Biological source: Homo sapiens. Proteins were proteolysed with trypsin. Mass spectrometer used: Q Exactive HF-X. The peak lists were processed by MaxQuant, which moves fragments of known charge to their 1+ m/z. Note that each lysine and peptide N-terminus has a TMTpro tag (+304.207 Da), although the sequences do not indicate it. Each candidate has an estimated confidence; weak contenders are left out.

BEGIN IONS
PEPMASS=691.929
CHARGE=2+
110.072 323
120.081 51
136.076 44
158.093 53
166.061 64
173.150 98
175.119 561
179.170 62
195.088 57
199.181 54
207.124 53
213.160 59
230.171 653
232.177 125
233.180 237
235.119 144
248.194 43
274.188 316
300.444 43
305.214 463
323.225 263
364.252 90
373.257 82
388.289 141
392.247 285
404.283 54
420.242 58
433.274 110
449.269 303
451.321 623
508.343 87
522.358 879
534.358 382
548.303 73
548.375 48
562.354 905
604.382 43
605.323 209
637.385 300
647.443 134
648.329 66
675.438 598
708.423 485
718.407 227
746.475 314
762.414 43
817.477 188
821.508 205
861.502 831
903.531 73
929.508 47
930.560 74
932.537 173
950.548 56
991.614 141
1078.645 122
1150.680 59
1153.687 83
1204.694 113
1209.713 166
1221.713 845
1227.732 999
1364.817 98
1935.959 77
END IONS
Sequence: SGLIADAK (prob. 0.99)
PTMs: only the fixed ones
Molecular formula: C49[13C]14H109N11[15N]4O18
Share of listed intensity explained: 49%
Backbone bonds with an ion: 7 of 7
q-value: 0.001
Protein's organism: Homo sapiens
Observed mass: 1381.843 Da
Specificity: one end was not made by the enzyme
Ion assignments: 305.214 intact tag, 364.252 a1, 392.247 b1, 449.269 b2, 451.321 y1, 522.358 y2, 534.358 a3, 562.354 b3, 637.385 y3, 647.443 a4, 675.438 b4, 708.423 y4, 746.475 b5, 821.508 y5, 861.502 b6, 932.537 b7, 991.614 y7